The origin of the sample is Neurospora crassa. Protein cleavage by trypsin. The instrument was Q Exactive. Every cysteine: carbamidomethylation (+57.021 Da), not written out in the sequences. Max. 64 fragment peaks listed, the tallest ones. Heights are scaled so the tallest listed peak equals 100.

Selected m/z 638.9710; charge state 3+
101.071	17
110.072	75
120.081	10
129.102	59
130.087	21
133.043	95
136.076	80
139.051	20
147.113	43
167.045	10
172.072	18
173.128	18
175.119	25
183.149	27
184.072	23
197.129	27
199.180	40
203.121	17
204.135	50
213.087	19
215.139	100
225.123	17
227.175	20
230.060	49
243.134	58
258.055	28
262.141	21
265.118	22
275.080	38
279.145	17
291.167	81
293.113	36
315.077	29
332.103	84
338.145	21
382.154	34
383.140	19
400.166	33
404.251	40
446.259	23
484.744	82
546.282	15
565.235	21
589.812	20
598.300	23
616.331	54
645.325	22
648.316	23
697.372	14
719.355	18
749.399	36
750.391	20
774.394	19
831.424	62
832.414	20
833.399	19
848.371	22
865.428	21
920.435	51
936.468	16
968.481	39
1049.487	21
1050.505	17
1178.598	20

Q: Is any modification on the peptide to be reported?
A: No modifications to list.

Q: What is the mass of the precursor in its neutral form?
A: 1913.891 Da, obtained as 3 × (m/z − 1.00728).

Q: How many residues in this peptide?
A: Its length is 18 residues.

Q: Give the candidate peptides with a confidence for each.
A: CNGIYEPIHGSAPDISGK
Confidence: 99%

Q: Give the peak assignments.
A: 147.113 = y1; 204.135 = y2; 291.167 = y3; 404.251 = y4; 616.331 = y6; 774.394 = y8; 831.424 = y9; 968.481 = y10; 484.744 = y10^2; 589.812 = y12^2; 275.080 = b2; 332.103 = b3; 129.102 = y1-H2O; 130.087 = y1-NH3; 645.325 = y13-H2O^2; 258.055 = b2-NH3; 315.077 = b3-NH3; 133.043 = a1; 172.072 = int(NG); 213.087 = int(PD); 265.118 = int(YE-CO); 293.113 = int(YE); 110.072 = Imm-H; 136.076 = Imm-Y